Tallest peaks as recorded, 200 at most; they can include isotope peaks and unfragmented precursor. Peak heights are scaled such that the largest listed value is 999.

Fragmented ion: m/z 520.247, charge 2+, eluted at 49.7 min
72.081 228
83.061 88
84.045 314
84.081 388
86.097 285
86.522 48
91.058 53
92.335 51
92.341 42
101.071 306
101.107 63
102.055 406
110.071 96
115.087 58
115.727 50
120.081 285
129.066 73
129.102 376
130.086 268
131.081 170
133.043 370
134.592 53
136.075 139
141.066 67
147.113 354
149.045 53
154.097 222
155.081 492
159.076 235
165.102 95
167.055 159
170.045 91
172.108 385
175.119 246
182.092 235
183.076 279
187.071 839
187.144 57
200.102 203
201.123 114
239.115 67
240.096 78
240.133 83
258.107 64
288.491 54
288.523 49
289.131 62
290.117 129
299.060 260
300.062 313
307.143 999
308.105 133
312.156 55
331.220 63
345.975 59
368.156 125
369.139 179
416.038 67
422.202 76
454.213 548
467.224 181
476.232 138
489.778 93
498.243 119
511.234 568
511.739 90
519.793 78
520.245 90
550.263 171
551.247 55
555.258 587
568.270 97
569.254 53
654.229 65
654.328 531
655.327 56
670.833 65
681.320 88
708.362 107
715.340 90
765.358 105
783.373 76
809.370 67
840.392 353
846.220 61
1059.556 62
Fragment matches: 307.143 is y2, 187.071 is internal-GE, 555.258 is y4, 454.213 is y3, 654.328 is y5, 102.055 is imm(E), 84.081 is imm(K-NH3), 172.108 is a2, 129.102 is y1-H2O, 133.043 is imm(C(cam)), 147.113 is y1, 840.392 is y7, 84.045 is imm(E-H2O), 101.071 is a1, 120.081 is imm(F), 183.076 is b2-NH3, 130.086 is y1-NH3, 159.076 is internal-GE-CO, 182.092 is b2-H2O, 72.081 is imm(V), 200.102 is b2, 467.224 is b5-H2O, 369.139 is b4-NH3, 308.105 is internal-FC(cam), 290.117 is y2-NH3, 368.156 is b4-H2O, 201.123 is internal-VT, 765.358 is y6-H2O, 568.270 is b6-H2O, 520.245 is precursor^2+, 715.340 is b7-H2O, 240.096 is b3-NH3, 783.373 is y6, 129.066 is internal-AG, 239.115 is b3-H2O, 258.107 is internal-AGE, 101.107 is imm(K), 289.131 is y2-H2O, 655.327 is y5 isotope, 569.254 is b6-NH3
Ranked matches:
#1 QAGEVTFC(cam)K (almost certain)
PTMs: carbamidomethylation on C8 | Elemental formula: C44H70N12O15S | Theoretical neutral mass: 1038.4804 Da | Matched intensity: 65% | Bond coverage: 7 of 8 | Precursor neutral mass: 1038.479 Da

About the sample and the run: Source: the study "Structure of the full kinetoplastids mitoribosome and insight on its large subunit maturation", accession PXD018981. Organisms in this study: Leishmania tarentolae and Trypanosoma cruzi cruzi. Digestion of the proteins employed trypsin. Instrument = Q Exactive.